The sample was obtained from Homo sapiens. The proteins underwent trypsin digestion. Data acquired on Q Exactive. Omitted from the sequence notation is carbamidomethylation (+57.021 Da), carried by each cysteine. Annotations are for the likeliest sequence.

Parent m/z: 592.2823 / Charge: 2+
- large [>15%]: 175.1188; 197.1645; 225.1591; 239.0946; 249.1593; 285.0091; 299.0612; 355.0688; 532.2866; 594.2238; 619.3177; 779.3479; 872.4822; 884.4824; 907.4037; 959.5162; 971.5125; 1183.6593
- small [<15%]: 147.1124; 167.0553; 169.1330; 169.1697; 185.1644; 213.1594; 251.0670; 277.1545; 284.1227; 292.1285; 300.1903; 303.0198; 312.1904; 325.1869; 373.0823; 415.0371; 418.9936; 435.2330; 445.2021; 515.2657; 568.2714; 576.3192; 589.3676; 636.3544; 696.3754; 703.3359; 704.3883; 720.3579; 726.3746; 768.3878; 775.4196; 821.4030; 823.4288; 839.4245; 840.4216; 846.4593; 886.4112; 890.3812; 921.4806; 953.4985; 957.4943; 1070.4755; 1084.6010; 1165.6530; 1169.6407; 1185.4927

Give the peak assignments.
y1 175.1188
y3 435.2330
y4 532.2866
y5 619.3177
y6 779.3479
y7 907.4037
y8 1070.4755
b2 277.1545
y4-NH3 515.2657
y7-NH3 890.3812
y7-H2O²⁺ 445.2021
a2 249.1593

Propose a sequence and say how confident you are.
- IYQCSPPYR (0.99)